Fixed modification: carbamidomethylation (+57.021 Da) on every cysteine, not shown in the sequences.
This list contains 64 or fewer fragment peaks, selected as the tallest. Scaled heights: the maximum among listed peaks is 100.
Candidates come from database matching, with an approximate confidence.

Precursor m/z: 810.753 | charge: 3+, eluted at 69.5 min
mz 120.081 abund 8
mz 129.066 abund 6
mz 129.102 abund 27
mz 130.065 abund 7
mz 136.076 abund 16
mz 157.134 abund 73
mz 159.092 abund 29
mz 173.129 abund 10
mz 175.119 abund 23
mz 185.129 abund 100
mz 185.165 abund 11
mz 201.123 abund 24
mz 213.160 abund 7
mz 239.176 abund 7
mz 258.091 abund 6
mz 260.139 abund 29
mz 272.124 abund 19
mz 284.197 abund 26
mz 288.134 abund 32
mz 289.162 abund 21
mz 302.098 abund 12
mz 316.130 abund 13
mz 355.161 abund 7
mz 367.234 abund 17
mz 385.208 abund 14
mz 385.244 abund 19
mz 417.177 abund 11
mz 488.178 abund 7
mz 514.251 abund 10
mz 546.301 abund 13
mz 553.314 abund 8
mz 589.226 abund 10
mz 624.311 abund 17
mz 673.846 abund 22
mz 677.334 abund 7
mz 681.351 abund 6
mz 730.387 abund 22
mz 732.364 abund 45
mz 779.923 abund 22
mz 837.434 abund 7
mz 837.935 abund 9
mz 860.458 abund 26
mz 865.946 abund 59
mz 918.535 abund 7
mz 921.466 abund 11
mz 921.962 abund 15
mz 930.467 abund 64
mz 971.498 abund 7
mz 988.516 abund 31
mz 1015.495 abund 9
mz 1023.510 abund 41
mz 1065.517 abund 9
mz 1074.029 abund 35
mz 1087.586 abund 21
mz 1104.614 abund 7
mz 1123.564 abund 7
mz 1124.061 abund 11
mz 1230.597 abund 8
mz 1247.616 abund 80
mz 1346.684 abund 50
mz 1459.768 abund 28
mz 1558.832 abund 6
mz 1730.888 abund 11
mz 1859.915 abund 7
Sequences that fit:
1. ALVTWEGDVLVCVQKGEKENR (very high, 99%)
Bond coverage: 17 of 20
Measured neutral mass: 2429.237 Da
Stretches of unproven order: A1-L2, G16-E17, K18-E19
Peak identities:
| m/z | ion |
|---|---|
| 157.134 | a2 |
| 159.092 | immonium W |
| 173.129 | int VT-CO |
| 175.119 | y1 |
| 185.129 | b2 |
| 185.165 | int LV-CO |
| 201.123 | int VT |
| 213.160 | int LV |
| 260.139 | int TW-CO |
| 272.124 | int GDV |
| 284.197 | b3 |
| 288.134 | int TW |
| 289.162 | y2 |
| 302.098 | int EGD |
| 316.130 | int WE |
| 367.234 | b4-H2O |
| 385.208 | int GDVL |
| 385.244 | b4 |
| 417.177 | int TWE |
| 488.178 | int WEGD |
| 546.301 | y4 |
| 553.314 | b5-H2O |
| 624.311 | y10^2+ |
| 673.846 | y11^2+ |
| 730.387 | y12^2+ |
| 732.364 | y6 |
| 779.923 | y13^2+ |
| 837.434 | y14^2+ |
| 837.935 | y14^2+ 13C |
| 860.458 | y7 |
| 865.946 | y15^2+ |
| 921.466 | y16-H2O^2+ |
| 921.962 | y16-NH3^2+ |
| 930.467 | y16^2+ |
| 988.516 | y8 |
| 1023.510 | y17^2+ |
| 1065.517 | y18-NH3^2+ |
| 1074.029 | y18^2+ |
| 1087.586 | y9 |
| 1123.564 | y19^2+ |
| 1124.061 | y19^2+ 13C |
| 1230.597 | y10-NH3 |
| 1247.616 | y10 |
| 1346.684 | y11 |
| 1459.768 | y12 |
| 1558.832 | y13 |
| 1730.888 | y15 |
| 1859.915 | y16 |

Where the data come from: The origin of the sample is Homo sapiens. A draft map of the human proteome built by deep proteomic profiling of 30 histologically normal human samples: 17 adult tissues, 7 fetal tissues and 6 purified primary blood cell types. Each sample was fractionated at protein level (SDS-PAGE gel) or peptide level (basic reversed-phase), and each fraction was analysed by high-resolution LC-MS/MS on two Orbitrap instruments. Sample details: clinical group: histologically normal; time: fetal; material: gut; extract: basic reversed-phase peptide fractionation; method: basic reversed-phase fractionation, LTQ Orbitrap Elite; fraction: 19. Enzyme: trypsin. Method used for fragmentation: HCD.